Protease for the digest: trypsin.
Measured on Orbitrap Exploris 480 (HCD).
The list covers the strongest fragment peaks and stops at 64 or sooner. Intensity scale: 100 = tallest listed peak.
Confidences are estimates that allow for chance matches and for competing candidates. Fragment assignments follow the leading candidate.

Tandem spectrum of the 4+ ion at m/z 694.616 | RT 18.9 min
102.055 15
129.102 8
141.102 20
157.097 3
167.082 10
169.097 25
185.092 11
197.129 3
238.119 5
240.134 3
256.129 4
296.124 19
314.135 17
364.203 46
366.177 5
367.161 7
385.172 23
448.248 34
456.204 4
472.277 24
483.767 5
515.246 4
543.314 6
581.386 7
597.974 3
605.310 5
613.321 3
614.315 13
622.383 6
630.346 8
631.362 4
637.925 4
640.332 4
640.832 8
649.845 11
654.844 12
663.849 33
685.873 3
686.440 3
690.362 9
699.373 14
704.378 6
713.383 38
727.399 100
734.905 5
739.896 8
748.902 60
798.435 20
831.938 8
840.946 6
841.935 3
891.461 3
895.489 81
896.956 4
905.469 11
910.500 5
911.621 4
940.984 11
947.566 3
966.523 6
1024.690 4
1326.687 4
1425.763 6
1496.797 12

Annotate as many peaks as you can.
y4 472.277; y5 543.314; y6 630.346; y7 727.399; y7^2 364.203; y8 798.435; y9 895.489; y9^2 448.248; y10 966.523; y10^2 483.767; y13^2 640.332; b5 515.246; b9 910.500; b12^2 614.315; b13 1326.687; b13^2 663.849; b14 1425.763; b14^2 713.383; b15 1496.797; b15^2 748.902; b17^2 840.946; b18^2 905.469; b19^2 940.984; y1-H2O 129.102; y6-NH3 613.321; b4-NH3^2 185.092; b12-H2O^2 605.310; b13-H2O^2 654.844; b14-H2O^2 704.378; b15-H2O^2 739.896; b17-H2O^2 831.938; b18-NH3^2 896.956; p-NH3^4 690.362; int. AP-CO 141.102; int. AP 169.097; int. PV 197.129; int. APS-H2O 238.119; int. APA 240.134; int. APS 256.129; int. PSE-H2O 296.124; int. PSE 314.135; int. APSE 385.172; imm(E) 102.055

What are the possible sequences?
KAADEKAPVSETVVAPSEAPAPSAPVEK (confidence 99%)

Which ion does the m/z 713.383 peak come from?
m/z 713.383 is b14^2: the first 14 residues (KAADEKAPVSETVV), charge 2+.

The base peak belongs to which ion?
Peak at m/z 727.399, assigned y7: the last 7 residues (PSAPVEK), charge 1+.